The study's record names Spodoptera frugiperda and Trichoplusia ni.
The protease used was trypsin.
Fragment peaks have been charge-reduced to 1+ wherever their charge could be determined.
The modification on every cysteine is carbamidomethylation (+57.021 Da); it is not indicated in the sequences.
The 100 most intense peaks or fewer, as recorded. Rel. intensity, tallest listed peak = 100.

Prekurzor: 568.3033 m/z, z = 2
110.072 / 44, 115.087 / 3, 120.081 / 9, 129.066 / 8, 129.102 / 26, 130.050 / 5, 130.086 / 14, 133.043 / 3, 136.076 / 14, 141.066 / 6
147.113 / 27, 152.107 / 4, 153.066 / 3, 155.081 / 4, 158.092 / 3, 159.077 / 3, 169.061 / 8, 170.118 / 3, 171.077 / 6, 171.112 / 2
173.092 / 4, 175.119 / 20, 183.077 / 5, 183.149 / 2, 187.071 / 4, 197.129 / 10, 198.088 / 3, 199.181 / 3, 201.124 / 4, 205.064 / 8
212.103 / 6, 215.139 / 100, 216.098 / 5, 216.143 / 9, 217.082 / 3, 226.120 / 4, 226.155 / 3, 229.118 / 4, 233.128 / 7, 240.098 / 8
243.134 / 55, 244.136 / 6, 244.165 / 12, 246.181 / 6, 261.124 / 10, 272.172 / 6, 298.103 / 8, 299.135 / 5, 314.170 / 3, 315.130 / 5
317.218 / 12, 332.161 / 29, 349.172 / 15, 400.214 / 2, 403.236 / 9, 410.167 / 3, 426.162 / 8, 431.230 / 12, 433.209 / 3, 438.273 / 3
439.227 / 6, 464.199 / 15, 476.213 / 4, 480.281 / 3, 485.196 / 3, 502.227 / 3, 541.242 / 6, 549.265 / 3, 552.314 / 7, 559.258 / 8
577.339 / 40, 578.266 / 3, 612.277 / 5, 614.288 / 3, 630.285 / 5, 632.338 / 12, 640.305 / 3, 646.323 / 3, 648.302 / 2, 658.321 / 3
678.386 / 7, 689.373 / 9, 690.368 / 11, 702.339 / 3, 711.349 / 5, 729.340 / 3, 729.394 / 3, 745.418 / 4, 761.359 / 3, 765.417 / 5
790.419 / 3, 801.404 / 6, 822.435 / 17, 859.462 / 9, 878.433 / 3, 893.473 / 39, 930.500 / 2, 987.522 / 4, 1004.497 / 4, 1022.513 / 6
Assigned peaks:
y1	147.113
y2	246.181
y3	317.218
y4	480.281
y5	577.339
y6	678.386
y7	765.417
y8	822.435
y9	893.473
y10	1022.513
b2	243.134
b3	314.170
y1-H2O	129.102
y1-NH3	130.086
y10-H2O	1004.497
a2	215.139
int. AGS-H2O	198.088
int. AGS	216.098
int. PYA	332.161
int. PYAV	431.230
int. TPYA	433.209
Imm-Y	136.076
a2 iso1	216.143
b2 iso1	244.136
Candidate: LEAGSTPYAVK, 99%
Modifications: none | Error: -0.0 ppm | Matched intensity: 49% | Bonds covered: 10 of 10 | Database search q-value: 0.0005 | Measured neutral mass: 1134.592 Da